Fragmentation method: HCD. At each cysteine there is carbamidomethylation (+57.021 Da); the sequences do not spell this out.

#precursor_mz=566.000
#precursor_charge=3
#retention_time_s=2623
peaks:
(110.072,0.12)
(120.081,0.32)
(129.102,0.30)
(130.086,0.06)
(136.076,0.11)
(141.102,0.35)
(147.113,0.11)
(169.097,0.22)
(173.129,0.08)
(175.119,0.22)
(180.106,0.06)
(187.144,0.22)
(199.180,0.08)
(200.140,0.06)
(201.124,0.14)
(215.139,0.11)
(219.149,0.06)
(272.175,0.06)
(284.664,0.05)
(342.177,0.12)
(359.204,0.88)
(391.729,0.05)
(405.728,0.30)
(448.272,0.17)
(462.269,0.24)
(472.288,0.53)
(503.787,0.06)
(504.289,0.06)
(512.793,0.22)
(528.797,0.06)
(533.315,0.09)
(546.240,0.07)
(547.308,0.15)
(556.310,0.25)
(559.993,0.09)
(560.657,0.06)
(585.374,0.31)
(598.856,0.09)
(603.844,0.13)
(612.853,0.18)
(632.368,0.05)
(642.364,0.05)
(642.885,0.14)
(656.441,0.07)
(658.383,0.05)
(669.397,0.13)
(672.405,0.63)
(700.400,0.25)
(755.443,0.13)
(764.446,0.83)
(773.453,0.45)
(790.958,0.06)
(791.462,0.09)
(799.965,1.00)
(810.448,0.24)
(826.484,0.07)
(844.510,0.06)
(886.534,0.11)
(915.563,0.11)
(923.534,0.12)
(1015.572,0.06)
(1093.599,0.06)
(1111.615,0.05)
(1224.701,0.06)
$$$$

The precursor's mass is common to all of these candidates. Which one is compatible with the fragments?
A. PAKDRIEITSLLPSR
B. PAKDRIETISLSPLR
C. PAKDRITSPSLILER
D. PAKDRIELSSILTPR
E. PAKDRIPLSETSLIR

Result: A, PAKDRIEITSLLPSR. Matched b and y ions stand at 25 for A, 19 for B, 9 for C, 15 for D and 8 for E.

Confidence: 0.99
Fragment annotation: 799.965 is y14(2+); 359.204 is y3; 764.446 is y13(2+); 672.405 is y6; 472.288 is y4; 773.453 is y7; 141.102 is a2; 585.374 is y5; 405.728 is b7(2+); 700.400 is y12(2+); 556.310 is b10(2+); 462.269 is b8(2+); 810.448 is b7; 169.097 is b2; 175.119 is y1; 512.793 is b9(2+); 187.144 is internal IT-CO; 612.853 is b11(2+); 547.308 is b10-H2O(2+); 642.885 is y11(2+); 201.124 is internal SL; 755.443 is y7-H2O; 603.844 is b11-H2O(2+); 669.397 is b12(2+); 923.534 is b8; 342.177 is y3-NH3; 886.534 is y8; 215.139 is internal IT; 559.993 is precursor-H2O(3+); 791.462 is y14-H2O(2+) isotope; 173.129 is internal SL-CO; 180.106 is y3(2+); 1015.572 is y9; 1224.701 is b11; 1093.599 is b10-H2O; 504.289 is b9-H2O(2+) isotope; 790.958 is y14-H2O(2+); 503.787 is b9-H2O(2+); 200.140 is internal AK; 284.664 is b5(2+); 1111.615 is b10